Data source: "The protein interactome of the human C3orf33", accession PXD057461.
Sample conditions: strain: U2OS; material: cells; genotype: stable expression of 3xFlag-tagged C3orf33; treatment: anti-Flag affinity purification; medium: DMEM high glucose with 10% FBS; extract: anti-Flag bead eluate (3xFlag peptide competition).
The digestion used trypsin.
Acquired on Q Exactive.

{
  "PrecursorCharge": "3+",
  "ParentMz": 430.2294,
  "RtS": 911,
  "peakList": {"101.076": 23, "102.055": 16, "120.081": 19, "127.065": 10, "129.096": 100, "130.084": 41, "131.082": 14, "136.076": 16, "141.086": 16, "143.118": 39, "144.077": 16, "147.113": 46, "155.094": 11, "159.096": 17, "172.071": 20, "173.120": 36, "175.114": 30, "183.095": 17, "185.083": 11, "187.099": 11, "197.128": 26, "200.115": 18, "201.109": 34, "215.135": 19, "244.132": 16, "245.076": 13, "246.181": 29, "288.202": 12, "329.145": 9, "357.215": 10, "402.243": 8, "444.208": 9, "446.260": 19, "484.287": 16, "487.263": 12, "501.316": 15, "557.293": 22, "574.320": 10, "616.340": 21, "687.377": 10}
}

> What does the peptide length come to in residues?
Its length is 12 residues.

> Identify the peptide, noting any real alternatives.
{"AKDELSAQAEVK": "near certain, 99%"}

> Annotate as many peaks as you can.
147.113 -> y1, 246.181 -> y2, 446.260 -> y4, 574.320 -> y5, 444.208 -> b4, 557.293 -> b5, 130.084 -> y1-NH3, 357.215 -> y3-H2O, 329.145 -> int(QAE), 102.055 -> imm E

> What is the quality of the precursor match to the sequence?
Referenced to the computed m/z of 430.2296, the error is -0.5 ppm.

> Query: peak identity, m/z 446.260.
mz=446.260; ion=y4; description=the last 4 residues (AEVK), charge 1+

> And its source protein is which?
Spectrin beta chain, non-erythrocytic 2 (SPTBN2, O15020), residues 1617 to 1628.